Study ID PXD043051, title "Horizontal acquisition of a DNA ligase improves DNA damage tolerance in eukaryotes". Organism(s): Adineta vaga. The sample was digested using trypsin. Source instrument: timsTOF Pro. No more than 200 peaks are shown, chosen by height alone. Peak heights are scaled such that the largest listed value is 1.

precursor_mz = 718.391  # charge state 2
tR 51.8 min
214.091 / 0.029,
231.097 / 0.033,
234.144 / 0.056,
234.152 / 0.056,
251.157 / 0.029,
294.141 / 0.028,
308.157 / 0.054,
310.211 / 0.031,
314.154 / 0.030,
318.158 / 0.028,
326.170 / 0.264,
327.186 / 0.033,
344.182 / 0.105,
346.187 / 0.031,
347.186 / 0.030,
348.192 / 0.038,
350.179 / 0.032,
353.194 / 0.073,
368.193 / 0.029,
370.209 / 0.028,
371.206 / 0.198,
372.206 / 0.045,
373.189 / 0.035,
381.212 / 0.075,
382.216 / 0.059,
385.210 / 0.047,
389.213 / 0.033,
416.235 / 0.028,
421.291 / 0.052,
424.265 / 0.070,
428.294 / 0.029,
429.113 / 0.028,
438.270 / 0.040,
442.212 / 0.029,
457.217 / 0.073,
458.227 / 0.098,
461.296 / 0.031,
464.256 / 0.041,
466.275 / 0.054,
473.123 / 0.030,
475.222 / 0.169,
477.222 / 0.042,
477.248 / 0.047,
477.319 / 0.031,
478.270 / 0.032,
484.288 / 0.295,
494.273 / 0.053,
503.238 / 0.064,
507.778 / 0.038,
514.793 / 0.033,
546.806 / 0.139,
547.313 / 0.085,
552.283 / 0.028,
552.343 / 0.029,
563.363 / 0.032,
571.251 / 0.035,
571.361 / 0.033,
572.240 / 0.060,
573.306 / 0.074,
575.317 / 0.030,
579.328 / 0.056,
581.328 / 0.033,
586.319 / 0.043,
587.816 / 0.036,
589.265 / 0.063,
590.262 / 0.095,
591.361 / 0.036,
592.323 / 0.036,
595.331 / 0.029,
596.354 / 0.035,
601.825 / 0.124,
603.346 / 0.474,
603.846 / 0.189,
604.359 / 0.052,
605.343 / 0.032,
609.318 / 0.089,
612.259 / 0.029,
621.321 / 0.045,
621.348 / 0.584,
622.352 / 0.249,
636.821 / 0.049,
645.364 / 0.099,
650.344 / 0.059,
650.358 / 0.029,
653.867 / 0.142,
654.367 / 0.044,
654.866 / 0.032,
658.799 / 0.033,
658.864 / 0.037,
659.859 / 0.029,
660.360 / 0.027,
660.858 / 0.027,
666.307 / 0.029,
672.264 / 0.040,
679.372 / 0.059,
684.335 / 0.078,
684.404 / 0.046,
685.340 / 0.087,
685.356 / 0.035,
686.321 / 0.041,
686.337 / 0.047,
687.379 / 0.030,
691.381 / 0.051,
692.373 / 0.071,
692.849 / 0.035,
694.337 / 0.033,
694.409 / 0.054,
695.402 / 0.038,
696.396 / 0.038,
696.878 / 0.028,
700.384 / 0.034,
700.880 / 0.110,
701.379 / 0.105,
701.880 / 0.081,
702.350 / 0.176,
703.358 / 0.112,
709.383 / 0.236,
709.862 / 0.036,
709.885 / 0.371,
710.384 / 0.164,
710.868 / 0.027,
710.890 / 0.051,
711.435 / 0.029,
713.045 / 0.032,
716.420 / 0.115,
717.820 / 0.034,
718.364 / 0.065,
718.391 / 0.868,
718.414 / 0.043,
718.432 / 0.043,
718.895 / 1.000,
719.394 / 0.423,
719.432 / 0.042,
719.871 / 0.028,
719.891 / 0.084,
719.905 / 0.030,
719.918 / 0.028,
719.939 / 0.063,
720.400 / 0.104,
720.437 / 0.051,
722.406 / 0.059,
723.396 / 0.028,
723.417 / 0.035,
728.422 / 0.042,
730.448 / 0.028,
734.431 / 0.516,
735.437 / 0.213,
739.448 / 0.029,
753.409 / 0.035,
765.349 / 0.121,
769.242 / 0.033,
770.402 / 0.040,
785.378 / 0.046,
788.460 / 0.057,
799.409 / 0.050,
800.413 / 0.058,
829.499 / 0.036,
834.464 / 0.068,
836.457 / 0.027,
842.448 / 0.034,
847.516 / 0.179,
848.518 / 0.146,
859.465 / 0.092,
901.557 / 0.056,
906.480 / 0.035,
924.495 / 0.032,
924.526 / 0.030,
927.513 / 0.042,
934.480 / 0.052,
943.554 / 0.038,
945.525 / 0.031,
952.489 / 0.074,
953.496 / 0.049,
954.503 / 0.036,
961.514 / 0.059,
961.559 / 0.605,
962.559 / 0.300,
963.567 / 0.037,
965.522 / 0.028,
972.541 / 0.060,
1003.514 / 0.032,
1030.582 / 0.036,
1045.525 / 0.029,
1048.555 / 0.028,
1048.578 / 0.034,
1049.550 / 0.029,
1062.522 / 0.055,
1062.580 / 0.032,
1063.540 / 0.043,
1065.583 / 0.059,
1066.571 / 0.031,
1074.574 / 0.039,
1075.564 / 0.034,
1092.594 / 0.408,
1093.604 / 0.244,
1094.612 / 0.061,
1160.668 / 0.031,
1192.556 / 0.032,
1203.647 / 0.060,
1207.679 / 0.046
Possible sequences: {"ETLMNLLHLHSK": "firm, 99%"}
Modified residues: none
Calculated mass: 1434.7653 Da
Bonds covered: 10 of 11
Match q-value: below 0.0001
Stretches of unproven order: S11-K12
Assignments:
m/z 234.144: y2
m/z 371.206: y3
m/z 484.288: y4
m/z 621.348: y5
m/z 734.431: y6
m/z 847.516: y7
m/z 424.265: y7++
m/z 961.559: y8
m/z 1092.594: y9
m/z 546.806: y9++
m/z 603.346: y10++
m/z 653.867: y11++
m/z 231.097: b2
m/z 344.182: b3
m/z 475.222: b4
m/z 589.265: b5
m/z 702.350: b6
m/z 952.489: b8
m/z 1065.583: b9
m/z 601.825: b10++
m/z 353.194: y3-H2O
m/z 466.275: y4-H2O
m/z 716.420: y6-H2O
m/z 829.499: y7-H2O
m/z 943.554: y8-H2O
m/z 326.170: b3-H2O
m/z 457.217: b4-H2O
m/z 571.251: b5-H2O
m/z 572.240: b5-NH3
m/z 684.335: b6-H2O
m/z 934.480: b8-H2O
m/z 1048.555: b9-NH3
m/z 636.821: b11-NH3++
m/z 924.495: a8
m/z 709.383: parent-H2O++
m/z 709.885: parent-NH3++
m/z 718.391: parent++
m/z 477.319: int. LLHL
m/z 372.206: y3 13C
m/z 547.313: y9++ 13C
m/z 603.846: y10++ 13C
m/z 622.352: y5 13C
m/z 654.367: y11++ 13C
m/z 654.866: y11++ 13C2
m/z 703.358: b6 13C
m/z 710.384: parent-NH3++ 13C
m/z 710.890: parent-NH3++ 13C2
m/z 718.895: parent++ 13C
m/z 719.394: parent++ 13C2
m/z 719.891: parent++ 13C3
m/z 735.437: y6 13C
m/z 848.518: y7 13C
m/z 953.496: b8 13C
m/z 954.503: b8 13C2
m/z 962.559: y8 13C
m/z 963.567: y8 13C2
m/z 1049.550: b9-NH3 13C
m/z 1093.604: y9 13C
m/z 1094.612: y9 13C2